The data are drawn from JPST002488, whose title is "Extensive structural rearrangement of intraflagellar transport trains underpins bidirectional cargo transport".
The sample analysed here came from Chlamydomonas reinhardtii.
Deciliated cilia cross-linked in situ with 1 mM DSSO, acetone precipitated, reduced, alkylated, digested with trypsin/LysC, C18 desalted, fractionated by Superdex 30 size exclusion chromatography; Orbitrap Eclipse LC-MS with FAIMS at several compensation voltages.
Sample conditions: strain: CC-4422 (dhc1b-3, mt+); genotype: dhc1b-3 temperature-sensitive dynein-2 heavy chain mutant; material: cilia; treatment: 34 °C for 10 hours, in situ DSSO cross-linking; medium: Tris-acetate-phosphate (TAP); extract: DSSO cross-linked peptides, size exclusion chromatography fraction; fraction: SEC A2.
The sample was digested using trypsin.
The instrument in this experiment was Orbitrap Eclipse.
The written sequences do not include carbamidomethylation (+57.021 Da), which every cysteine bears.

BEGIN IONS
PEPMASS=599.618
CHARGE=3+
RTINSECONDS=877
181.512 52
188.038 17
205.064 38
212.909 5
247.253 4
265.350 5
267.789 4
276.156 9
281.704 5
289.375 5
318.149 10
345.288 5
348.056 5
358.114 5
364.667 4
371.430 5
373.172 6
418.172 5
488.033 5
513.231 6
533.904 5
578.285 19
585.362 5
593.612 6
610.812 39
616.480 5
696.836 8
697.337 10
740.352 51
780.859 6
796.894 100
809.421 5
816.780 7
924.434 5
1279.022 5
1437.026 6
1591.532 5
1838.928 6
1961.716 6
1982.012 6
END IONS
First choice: GM(+15.99)LSGDPAKNYELEEK
Confidence: 0.90
Other contenders: none
Mods: oxidation on M2 | Molecular formula: C76H121N19O29S | Theoretical neutral mass: 1795.8298 Da | Share of listed intensity explained: 59% | Bond coverage: 5 of 15 | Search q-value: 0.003 | Taxon: Chlamydomonas reinhardtii | Observed mass: 1795.832 Da
Fragment assignments: y2 (276.156), y7 (924.434), y10++ (610.812), y13++ (740.352), y14++ (796.894), b2 (205.064), b3 (318.149), b6-CH4SO (513.231), b9-CH4SO (809.421), prec-CH4SO+++ (578.285), prec-H2O+++ (593.612), internal LSGD (373.172)